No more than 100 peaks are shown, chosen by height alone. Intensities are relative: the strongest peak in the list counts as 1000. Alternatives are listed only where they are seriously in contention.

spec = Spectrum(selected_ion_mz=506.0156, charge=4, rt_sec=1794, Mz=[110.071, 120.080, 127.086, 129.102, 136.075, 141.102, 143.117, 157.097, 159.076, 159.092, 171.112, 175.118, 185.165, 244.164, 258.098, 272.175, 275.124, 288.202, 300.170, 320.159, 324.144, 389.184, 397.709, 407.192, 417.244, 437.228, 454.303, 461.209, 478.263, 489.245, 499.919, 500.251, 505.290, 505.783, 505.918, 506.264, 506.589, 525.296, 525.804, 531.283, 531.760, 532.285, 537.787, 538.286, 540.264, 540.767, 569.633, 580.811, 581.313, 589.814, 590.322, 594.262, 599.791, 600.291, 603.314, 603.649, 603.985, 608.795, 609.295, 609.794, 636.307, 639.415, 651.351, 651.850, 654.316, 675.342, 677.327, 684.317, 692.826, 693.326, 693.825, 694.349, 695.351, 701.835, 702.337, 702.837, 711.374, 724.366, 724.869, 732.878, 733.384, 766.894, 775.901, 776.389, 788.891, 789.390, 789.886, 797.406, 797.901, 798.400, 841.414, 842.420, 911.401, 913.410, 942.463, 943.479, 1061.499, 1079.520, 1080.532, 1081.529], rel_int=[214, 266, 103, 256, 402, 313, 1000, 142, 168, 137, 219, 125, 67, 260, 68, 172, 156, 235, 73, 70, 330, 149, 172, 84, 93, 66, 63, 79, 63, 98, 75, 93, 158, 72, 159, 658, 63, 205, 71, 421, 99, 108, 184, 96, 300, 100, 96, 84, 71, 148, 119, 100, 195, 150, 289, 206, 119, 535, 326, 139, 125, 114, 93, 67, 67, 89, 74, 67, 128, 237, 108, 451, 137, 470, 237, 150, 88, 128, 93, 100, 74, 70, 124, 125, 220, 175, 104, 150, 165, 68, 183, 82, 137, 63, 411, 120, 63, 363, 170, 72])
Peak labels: nothing assigned
Proposed sequence: not identified
Observed mass: 2020.033 Da

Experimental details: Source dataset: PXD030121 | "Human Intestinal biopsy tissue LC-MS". The biological source of the sample is Homo sapiens. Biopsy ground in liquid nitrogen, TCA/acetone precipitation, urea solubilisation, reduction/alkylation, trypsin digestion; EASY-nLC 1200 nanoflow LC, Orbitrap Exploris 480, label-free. Conditions of this sample: material: colon biopsy tissue; clinical group: severe ulcerative colitis; treatment: none (no infliximab history). The sample was digested using trypsin. Instrument = Orbitrap Exploris 480; fragmentation = HCD.